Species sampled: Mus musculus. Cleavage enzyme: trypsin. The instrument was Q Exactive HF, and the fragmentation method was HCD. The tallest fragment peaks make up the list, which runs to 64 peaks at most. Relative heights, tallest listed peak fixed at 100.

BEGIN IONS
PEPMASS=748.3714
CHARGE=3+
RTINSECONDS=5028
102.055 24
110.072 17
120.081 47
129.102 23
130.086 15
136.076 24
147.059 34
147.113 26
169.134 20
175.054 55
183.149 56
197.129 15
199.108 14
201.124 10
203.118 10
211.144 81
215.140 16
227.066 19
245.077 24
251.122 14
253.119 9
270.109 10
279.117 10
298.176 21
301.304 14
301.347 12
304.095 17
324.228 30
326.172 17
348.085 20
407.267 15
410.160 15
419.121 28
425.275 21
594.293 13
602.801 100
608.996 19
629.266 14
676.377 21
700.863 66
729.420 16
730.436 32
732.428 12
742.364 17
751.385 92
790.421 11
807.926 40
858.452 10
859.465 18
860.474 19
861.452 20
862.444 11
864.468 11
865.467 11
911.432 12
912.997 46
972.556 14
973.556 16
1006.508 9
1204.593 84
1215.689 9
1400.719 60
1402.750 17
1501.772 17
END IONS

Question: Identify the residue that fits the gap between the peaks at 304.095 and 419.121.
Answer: The spacing comes out at 115.026. That corresponds to aspartate (D), residue mass 115.027.

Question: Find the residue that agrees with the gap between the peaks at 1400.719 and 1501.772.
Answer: Between the peaks lies a gap of 101.053, matching threonine (T), for which the residue mass is 101.048.

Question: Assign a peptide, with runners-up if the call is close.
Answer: ACEDPLITPVPTSENPFREK, probability 0.99

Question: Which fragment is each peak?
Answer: [(147.113, "y1"), (676.377, "y5"), (790.421, "y6"), (1204.593, "y10"), (602.801, "y10^2+"), (1400.719, "y12"), (700.863, "y12^2+"), (1501.772, "y13"), (751.385, "y13^2+"), (807.926, "y14^2+"), (864.468, "y15^2+"), (912.997, "y16^2+"), (175.054, "b2"), (304.095, "b3"), (419.121, "b4"), (629.266, "b6"), (129.102, "y1-H2O"), (130.086, "y1-NH3"), (594.293, "y10-NH3^2+"), (147.059, "a2"), (742.364, "parent-H2O^3+"), (169.134, "internal PV-CO"), (183.149, "internal PL-CO"), (197.129, "internal PV"), (199.108, "internal TP"), (211.144, "internal PL"), (215.140, "internal IT"), (227.066, "internal ED-H2O"), (245.077, "internal ED"), (298.176, "internal TPV"), (324.228, "internal PLI"), (326.172, "internal DPL"), (348.085, "internal CED"), (425.275, "internal PLIT"), (102.055, "imm(E)"), (120.081, "imm(F)")]